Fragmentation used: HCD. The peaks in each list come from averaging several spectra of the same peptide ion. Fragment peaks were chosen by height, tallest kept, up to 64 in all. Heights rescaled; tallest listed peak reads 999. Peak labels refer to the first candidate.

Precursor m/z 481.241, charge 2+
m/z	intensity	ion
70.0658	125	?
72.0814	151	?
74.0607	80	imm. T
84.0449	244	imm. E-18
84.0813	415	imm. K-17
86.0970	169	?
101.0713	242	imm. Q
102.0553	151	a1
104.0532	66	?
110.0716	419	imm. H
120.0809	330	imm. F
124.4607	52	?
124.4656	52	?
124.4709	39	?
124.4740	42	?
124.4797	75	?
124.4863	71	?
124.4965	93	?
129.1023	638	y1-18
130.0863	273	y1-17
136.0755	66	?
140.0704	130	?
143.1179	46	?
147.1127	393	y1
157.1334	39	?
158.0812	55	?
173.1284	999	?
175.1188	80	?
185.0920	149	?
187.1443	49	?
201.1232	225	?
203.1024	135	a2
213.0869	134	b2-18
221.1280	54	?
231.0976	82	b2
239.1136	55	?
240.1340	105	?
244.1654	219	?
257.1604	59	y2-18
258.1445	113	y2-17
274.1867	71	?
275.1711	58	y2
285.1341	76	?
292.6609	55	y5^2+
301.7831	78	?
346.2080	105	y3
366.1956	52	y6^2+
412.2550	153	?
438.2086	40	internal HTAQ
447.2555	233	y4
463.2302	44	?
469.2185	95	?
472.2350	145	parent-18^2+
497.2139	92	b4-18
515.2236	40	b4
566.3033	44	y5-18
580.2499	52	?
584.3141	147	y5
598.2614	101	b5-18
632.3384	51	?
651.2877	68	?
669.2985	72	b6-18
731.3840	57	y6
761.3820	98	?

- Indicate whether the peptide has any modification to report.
  No reportable modification.

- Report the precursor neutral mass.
  First m/z − 1.00728, then × 2: 960.467 Da.

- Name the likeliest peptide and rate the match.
  ETFHTAQK - secure, 99%

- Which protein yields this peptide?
  Histidinol dehydrogenase (hisD, P06988), residues 96 to 103.

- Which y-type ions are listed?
  y1, y2, y3, y4, y5 and y6.

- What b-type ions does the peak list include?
  b2 and b4.

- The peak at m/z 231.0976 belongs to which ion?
  Identity of m/z 231.0976: b2 - the first 2 residues (ET), charge 1+.